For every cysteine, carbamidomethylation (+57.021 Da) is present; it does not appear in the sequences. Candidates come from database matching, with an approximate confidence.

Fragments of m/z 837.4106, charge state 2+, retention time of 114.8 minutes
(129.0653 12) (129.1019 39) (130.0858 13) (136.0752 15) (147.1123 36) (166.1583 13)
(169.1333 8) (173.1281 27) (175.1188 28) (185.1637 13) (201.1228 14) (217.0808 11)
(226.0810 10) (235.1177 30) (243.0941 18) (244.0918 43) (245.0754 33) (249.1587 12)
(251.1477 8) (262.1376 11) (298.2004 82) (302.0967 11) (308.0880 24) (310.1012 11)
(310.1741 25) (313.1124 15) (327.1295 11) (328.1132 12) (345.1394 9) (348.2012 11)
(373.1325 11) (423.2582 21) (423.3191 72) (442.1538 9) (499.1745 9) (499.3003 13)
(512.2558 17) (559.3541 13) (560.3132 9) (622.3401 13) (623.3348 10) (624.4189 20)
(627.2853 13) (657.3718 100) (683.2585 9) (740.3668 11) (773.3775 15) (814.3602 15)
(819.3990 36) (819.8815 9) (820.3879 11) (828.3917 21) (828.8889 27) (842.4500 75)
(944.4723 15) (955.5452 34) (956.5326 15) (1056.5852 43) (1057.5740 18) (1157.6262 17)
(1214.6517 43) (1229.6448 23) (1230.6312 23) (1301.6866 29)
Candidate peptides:
- AGDESGTTLGQPHLYK, 99%
Mods: none
Precursor error: +0.6 ppm
Intensity explained: 55%
Source protein: Eukaryotic translation initiation factor 2 subunit 3 (eif2s3, F1QGW6)
Position in protein: 2-17
Taxon: Danio rerio
Precursor neutral mass: 1672.807 Da
Stretches of unproven order: A1-G2, G10-Q11
Labelled peaks:
(129.0653 12)[b2] (129.1019 39)[y1-H2O] (130.0858 13)[y1-NH3] (136.0752 15)[Imm-Y] (147.1123 36)[y1] (166.1583 13)[?]
(169.1333 8)[?] (173.1281 27)[?] (175.1188 28)[?] (185.1637 13)[?] (201.1228 14)[?] (217.0808 11)[internal ES]
(226.0810 10)[b3-H2O] (235.1177 30)[internal PH] (243.0941 18)[?] (244.0918 43)[b3] (245.0754 33)[internal DE] (249.1587 12)[?]
(251.1477 8)[internal HL] (262.1376 11)[?] (298.2004 82)[?] (302.0967 11)[internal GDE] (308.0880 24)[?] (310.1012 11)[?]
(310.1741 25)[y2] (313.1124 15)[?] (327.1295 11)[?] (328.1132 12)[?] (345.1394 9)[a4] (348.2012 11)[internal PHL]
(373.1325 11)[b4] (423.2582 21)[y3] (423.3191 72)[?] (442.1538 9)[b5-H2O] (499.1745 9)[b6-H2O] (499.3003 13)[?]
(512.2558 17)[?] (559.3541 13)[?] (560.3132 9)[y4] (622.3401 13)[?] (623.3348 10)[?] (624.4189 20)[?]
(627.2853 13)[?] (657.3718 100)[y5] (683.2585 9)[?] (740.3668 11)[?] (773.3775 15)[y14^2] (814.3602 15)[b9-H2O]
(819.3990 36)[?] (819.8815 9)[?] (820.3879 11)[?] (828.3917 21)[prec-H2O^2] (828.8889 27)[prec-NH3^2] (842.4500 75)[y7]
(944.4723 15)[?] (955.5452 34)[y8] (956.5326 15)[?] (1056.5852 43)[y9] (1057.5740 18)[?] (1157.6262 17)[y10]
(1214.6517 43)[y11] (1229.6448 23)[?] (1230.6312 23)[?] (1301.6866 29)[y12]

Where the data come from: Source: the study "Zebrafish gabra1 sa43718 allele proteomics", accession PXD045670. Sampled organism(s): Danio rerio. Sample conditions: material: whole brain homogenate. Enzymatic digestion was performed using trypsin. Acquisition instrument: Q Exactive.